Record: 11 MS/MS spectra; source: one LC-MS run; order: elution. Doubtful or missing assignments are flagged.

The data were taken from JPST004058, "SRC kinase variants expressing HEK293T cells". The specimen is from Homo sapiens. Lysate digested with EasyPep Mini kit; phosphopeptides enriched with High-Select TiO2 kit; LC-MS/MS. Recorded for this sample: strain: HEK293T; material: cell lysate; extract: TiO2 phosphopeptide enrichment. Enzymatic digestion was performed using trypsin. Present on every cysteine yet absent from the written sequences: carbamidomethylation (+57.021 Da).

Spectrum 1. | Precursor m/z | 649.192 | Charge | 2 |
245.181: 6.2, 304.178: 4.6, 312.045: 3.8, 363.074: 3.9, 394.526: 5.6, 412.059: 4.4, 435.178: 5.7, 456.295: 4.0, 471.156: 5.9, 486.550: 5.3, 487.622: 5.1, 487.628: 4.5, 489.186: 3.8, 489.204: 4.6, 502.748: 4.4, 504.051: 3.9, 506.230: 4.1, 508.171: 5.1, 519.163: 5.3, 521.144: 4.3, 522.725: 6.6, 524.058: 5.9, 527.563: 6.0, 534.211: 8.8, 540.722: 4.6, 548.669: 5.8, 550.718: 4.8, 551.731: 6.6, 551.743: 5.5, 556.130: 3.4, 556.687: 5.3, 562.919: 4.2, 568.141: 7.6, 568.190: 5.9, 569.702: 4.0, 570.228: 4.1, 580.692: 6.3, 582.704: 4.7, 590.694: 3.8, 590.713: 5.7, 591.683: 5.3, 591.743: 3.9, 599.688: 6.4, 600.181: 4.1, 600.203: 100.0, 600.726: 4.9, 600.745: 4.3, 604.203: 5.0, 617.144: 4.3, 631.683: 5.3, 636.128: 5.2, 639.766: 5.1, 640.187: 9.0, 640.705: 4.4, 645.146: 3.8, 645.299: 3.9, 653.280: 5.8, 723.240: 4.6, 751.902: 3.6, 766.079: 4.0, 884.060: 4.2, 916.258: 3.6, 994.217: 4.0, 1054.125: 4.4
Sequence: SY[Phospho]S[Phospho]EHDDER - 0.80; or S[Phospho]YS[Phospho]EHDDER - 0.05; or S[Phospho]Y[Phospho]SEHDDER - 0.05
From protein: Nuclear RNA export factor 1 (NXF1, Q9UBU9)
Fragment matches for the first candidate: 600.203 (precursor-H3PO4++), 640.187 (precursor-H2O++), 534.211 (y4), 435.178 (y7-H3PO4++), 556.687 (y8-H3PO4++), 994.217 (b7)

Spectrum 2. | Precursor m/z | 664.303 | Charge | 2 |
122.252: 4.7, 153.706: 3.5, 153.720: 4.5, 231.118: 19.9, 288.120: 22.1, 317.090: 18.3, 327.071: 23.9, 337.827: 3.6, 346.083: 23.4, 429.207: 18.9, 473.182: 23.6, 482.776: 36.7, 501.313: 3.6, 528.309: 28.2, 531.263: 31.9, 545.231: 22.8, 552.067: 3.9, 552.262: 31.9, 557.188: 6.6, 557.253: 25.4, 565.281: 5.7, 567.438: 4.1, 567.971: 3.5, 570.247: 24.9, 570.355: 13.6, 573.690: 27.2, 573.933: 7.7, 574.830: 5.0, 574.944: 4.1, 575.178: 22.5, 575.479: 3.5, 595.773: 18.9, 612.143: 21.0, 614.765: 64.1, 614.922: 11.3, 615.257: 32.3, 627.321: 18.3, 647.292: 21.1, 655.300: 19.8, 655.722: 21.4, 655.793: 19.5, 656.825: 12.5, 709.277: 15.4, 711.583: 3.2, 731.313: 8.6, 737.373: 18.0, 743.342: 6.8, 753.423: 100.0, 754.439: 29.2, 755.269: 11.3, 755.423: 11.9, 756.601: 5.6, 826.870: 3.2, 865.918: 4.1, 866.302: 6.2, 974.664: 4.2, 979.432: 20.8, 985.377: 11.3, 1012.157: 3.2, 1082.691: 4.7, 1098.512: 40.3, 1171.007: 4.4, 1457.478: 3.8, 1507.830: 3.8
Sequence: TETY[Phospho]PQGQPVK - 0.65; or something else - 0.35
Fragment matches: 753.423 (y7), 528.309 (y5), 575.178 (b4), 979.432 (y8-NH3), 655.300 (precursor-H2O++), 655.793 (precursor-NH3++), 985.377 (b8)

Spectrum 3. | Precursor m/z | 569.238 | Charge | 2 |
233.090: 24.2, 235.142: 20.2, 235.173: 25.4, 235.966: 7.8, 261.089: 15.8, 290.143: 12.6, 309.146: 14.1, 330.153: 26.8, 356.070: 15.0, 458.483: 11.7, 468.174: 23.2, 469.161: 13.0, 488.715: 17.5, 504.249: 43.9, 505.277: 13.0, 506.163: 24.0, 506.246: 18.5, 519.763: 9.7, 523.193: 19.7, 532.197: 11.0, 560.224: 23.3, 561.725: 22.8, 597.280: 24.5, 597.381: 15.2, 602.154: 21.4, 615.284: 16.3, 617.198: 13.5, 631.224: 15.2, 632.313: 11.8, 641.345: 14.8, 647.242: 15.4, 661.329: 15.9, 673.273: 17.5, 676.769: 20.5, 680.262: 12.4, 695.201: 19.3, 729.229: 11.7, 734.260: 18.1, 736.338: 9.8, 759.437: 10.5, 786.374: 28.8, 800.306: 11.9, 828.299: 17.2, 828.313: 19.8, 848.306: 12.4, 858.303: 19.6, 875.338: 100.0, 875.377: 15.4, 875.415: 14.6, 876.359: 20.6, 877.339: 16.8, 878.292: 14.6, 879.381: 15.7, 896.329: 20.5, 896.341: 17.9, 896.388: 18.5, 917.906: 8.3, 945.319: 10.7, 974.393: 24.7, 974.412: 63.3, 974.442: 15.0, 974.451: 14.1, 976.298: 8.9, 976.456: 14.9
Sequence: YVY[Phospho]QPMEK - 0.99
Elemental formula: C49H73N10O17PS
Calculated mass: 1136.4613 Da
Bonds covered: 4 of 7
From protein: Coatomer subunit delta (ARCN1, P48444)
Fragment matches: 875.338 (y6), 974.412 (y7), 504.249 (y4), 506.163 (b3), 560.224 (precursor-H2O++), 235.142 (a2), 858.303 (y6-NH3), 615.284 (y5-NH3), 617.198 (b4-NH3), 632.313 (y5)

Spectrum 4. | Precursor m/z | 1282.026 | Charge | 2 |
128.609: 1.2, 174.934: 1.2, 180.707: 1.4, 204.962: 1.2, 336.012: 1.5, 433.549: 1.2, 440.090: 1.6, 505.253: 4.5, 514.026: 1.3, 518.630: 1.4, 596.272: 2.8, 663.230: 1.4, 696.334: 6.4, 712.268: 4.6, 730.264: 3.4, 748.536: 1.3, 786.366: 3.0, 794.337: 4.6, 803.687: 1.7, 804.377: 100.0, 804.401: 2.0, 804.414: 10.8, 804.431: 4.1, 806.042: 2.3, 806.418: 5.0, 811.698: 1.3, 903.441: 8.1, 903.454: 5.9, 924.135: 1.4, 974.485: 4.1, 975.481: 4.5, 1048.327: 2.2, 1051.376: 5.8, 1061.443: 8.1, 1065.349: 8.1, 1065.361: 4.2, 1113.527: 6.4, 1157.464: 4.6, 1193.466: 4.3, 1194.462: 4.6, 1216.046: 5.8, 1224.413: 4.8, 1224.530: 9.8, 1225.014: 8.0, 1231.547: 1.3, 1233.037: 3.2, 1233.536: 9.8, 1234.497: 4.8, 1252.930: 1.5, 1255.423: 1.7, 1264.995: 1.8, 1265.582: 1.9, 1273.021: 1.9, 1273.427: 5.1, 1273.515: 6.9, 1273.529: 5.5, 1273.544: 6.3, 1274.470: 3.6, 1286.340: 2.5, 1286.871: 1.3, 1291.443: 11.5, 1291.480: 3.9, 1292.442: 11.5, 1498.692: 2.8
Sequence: [Gln->pyro-Glu]-QENSSNSS[Phospho]PAPEPNSAVPSDGTEAK - 0.85; or something else - 0.15
Elemental formula: C100H156N29O48P
Calculated mass: 2562.0395 Da
Bonds covered: 8 of 24
From protein: B-cell CLL/lymphoma 7 protein family member A (BCL7A, Q4VC05)
Fragment matches: 804.377 (y8), 1291.443 (b12), 1292.442 (b12 isotope), 903.441 (y9), 1061.443 (y21++), 1065.349 (b10), 1273.515 (precursor-NH3++), 1273.529 (precursor-H2O++ isotope), 1273.427 (b12-H2O), 1194.462 (b12-H3PO4 isotope), 975.481 (y10 isotope), 505.253 (y5), 1193.466 (b12-H3PO4), 974.485 (y10), 730.264 (b7), 1233.037 (precursor-H3PO4++), 786.366 (y8-H2O), 1498.692 (y15), 1048.327 (b10-NH3), 1273.021 (precursor-H2O++)

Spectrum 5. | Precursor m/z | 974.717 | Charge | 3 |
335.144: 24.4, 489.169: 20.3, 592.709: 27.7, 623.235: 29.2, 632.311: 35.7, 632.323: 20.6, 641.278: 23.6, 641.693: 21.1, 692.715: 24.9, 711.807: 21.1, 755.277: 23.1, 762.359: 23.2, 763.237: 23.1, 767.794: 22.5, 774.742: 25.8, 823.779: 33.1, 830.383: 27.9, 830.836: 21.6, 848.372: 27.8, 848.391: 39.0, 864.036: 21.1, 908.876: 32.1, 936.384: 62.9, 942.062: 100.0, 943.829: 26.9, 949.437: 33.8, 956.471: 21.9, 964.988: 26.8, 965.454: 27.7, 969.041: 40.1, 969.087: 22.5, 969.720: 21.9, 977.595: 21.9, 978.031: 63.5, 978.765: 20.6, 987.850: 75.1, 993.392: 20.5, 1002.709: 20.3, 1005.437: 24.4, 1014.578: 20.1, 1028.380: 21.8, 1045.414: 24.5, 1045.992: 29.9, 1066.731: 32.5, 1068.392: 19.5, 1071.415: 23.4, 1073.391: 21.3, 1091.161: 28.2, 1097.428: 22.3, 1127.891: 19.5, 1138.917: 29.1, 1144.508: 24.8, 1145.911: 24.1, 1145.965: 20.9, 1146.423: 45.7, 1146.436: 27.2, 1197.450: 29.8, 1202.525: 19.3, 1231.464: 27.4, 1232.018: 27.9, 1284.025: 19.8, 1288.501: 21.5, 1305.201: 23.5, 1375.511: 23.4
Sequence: no confident match

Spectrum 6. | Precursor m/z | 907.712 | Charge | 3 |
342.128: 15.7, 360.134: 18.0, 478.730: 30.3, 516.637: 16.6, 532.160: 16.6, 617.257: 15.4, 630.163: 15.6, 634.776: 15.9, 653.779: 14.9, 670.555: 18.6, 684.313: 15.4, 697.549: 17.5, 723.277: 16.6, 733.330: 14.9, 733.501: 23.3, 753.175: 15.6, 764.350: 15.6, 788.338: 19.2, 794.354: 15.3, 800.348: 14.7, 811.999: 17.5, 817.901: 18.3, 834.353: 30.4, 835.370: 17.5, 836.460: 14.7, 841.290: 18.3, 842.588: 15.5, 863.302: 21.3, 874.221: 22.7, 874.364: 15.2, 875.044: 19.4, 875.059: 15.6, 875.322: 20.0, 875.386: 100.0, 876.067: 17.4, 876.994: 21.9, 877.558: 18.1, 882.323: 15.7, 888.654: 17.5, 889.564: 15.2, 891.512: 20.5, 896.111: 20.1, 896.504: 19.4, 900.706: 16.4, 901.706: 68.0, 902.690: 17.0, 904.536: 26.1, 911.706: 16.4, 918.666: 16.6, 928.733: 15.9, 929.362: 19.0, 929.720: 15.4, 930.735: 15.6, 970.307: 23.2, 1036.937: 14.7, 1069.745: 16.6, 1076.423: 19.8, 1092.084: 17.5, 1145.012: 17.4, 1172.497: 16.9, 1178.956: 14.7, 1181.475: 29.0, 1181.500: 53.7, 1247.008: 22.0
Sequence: TEEPLGS[Phospho]PHPSGTVES[Phospho]PGEGPQDTR - 0.35; or TEEPLGSPHPSGT[Phospho]VES[Phospho]PGEGPQDTR - 0.10; or TEEPLGSPHPS[Phospho]GTVES[Phospho]PGEGPQDTR - 0.10; or something else - 0.45
Fragment matches for the first candidate: 901.706 (precursor-H2O+++), 1181.500 (y22++), 834.353 (b16-H3PO4++), 478.730 (y9++), 1076.423 (y20++), 875.044 (precursor-H3PO4+++), 360.134 (b3), 1172.497 (y22-H2O++), 342.128 (b3-H2O)

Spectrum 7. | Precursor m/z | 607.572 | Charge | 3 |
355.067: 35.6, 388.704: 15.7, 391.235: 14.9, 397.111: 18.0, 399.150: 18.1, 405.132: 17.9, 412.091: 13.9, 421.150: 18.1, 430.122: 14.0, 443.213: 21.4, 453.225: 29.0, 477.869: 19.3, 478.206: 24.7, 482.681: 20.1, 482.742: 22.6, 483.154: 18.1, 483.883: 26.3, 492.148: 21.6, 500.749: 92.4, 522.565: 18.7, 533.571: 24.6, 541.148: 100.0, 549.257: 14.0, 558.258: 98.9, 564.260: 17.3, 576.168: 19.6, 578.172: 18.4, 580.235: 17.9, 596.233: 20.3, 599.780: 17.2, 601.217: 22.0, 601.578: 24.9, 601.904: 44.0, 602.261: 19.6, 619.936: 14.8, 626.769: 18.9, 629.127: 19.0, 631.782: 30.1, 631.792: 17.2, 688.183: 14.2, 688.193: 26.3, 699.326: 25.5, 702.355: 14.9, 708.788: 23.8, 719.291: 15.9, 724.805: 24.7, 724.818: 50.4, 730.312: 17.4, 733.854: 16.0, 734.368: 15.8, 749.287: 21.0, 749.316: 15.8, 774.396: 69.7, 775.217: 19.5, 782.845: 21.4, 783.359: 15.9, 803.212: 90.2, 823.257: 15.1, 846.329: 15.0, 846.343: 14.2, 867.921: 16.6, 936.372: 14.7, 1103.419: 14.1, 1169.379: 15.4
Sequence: EY[Phospho]WM[Oxidation]DPEGEMKPGR - 0.90
Elemental formula: C75H110N19O28PS2
Calculated mass: 1819.6947 Da
Bonds covered: 6 of 13
From protein: Activated RNA polymerase II transcriptional coactivator p15 (SUB1, P53999)
Fragment matches: 541.148 (b3-H2O), 558.258 (y10++), 500.749 (y9++), 803.212 (b5-H2O), 774.396 (y7), 724.818 (y12++), 601.904 (precursor-NH3+++), 355.067 (b2-H2O), 631.782 (y11++), 601.578 (precursor-H2O+++), 443.213 (y8-H2O++), 399.150 (DPEG internal), 599.780 (y11-CH4SO++), 1169.379 (b9-CH4SO), 846.329 (y13++), 688.183 (b4-H2O), 549.257 (y10-H2O++)

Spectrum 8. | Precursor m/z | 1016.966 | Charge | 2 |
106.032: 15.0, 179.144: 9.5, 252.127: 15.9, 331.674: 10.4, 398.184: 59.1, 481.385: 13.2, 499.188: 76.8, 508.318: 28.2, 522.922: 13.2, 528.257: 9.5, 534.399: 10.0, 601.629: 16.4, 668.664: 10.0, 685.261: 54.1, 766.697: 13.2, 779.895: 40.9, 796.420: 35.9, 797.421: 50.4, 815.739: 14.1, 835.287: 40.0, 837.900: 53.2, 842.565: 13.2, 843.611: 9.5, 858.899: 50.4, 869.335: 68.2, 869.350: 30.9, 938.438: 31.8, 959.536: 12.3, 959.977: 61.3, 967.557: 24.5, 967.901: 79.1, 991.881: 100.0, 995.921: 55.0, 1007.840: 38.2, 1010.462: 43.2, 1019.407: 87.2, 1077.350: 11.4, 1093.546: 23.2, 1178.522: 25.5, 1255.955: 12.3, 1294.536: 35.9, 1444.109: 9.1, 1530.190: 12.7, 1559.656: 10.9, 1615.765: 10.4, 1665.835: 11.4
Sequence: ASAEGPLLGPEAAPSGEGAGS[Phospho]K - 0.90
Elemental formula: C82H134N23O35P
Calculated mass: 2031.9150 Da
Bonds covered: 7 of 21
From protein: Protein cholesin (CHLSN, Q9BRJ6)
Fragment matches: 499.188 (y5), 869.335 (y9), 685.261 (y7), 837.900 (y18++), 796.420 (b9), 1294.536 (y14), 1093.546 (b12)

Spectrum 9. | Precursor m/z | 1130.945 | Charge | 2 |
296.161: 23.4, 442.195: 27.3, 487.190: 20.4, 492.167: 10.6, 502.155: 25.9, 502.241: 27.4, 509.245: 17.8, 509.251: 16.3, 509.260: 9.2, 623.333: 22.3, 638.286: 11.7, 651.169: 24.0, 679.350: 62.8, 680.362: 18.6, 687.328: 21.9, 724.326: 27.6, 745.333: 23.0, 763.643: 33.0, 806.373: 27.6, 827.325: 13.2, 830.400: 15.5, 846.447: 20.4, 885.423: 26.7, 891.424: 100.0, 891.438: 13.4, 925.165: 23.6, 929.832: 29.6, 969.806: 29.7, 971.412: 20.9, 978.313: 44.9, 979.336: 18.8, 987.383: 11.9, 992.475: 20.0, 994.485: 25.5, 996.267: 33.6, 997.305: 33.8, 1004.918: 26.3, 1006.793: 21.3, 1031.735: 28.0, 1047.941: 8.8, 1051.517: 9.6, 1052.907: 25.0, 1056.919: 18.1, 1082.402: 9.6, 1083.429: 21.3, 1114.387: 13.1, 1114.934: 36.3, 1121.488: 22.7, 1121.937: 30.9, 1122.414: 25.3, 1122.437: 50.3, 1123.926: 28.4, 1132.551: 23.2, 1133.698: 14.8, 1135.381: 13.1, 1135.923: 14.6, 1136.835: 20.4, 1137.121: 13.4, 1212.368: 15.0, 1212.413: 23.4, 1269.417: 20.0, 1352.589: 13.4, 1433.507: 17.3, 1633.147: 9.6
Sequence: MGMGNNYS[Phospho]GGYGTPDGLGGYGR - 0.25; or MGMGNNY[Phospho]SGGYGTPDGLGGYGR - 0.20; or MGMGNNYSGGY[Phospho]GTPDGLGGYGR - 0.15; or something else - 0.40
Fragment matches for the first candidate: 679.350 (y7), 1122.437 (precursor-NH3++), 1121.937 (precursor-H2O++), 992.475 (y10), 1269.417 (b12), 1056.919 (y21-NH3++), 509.245 (y5), 1212.368 (b11), 891.438 (y9), 1114.387 (b11-H3PO4)

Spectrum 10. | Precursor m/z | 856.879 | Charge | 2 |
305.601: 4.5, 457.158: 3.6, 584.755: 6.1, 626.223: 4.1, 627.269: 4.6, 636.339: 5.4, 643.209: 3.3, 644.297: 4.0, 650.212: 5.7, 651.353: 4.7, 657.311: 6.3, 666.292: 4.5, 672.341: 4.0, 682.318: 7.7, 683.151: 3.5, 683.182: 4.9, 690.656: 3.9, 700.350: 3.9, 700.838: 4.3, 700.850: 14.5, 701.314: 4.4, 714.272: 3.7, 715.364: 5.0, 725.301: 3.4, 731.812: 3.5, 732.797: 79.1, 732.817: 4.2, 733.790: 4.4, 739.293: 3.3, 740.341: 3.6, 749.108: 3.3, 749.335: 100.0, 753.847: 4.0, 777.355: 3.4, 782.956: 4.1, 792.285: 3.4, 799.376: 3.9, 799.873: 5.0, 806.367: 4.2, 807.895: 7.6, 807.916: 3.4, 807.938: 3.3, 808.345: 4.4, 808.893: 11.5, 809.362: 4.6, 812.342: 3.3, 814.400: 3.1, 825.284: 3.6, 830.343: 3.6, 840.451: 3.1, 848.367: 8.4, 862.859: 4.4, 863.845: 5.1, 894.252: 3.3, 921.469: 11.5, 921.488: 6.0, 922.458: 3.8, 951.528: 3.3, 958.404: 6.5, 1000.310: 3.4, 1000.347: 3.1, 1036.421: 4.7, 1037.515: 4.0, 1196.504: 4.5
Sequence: TNPS[Phospho]PTNPFSSDLQK - 0.65; or TNPSPT[Phospho]NPFSSDLQK - 0.25
From protein: Protein numb homolog (NUMB, P49757)
Fragment matches for the first candidate: 749.335 (y13++), 921.469 (y8), 848.367 (precursor-NH3++), 807.895 (precursor-H3PO4++), 1036.421 (b9), 806.367 (y14++), 700.350 (y13-H3PO4++), 740.341 (y13-H2O++), 792.285 (b7)

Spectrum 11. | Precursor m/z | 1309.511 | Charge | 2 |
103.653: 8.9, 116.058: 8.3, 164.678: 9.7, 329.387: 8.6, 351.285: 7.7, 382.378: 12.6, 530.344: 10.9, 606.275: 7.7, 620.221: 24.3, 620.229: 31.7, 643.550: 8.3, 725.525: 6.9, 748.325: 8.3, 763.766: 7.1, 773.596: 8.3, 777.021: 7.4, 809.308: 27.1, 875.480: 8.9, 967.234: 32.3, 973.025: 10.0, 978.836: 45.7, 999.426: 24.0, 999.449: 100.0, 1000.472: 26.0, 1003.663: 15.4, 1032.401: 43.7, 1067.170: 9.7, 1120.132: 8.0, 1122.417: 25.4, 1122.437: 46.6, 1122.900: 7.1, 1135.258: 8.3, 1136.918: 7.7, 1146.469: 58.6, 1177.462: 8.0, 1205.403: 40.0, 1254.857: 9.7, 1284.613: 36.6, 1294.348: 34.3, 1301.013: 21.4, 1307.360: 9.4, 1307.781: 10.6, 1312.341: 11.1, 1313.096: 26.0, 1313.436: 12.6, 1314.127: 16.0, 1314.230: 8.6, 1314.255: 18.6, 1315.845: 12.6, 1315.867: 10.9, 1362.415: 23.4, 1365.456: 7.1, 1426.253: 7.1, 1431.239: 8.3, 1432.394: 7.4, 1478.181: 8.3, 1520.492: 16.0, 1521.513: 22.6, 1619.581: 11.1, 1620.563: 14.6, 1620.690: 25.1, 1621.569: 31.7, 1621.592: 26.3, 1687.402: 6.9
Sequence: YPEDDPDY[Phospho]CVWVPPEGQSGDGR - 0.60; or something else - 0.40
Fragment matches: 999.449 (y10), 1284.613 (y12), 620.221 (b5), 1301.013 (precursor-NH3++), 1520.492 (b11), 1619.581 (b12)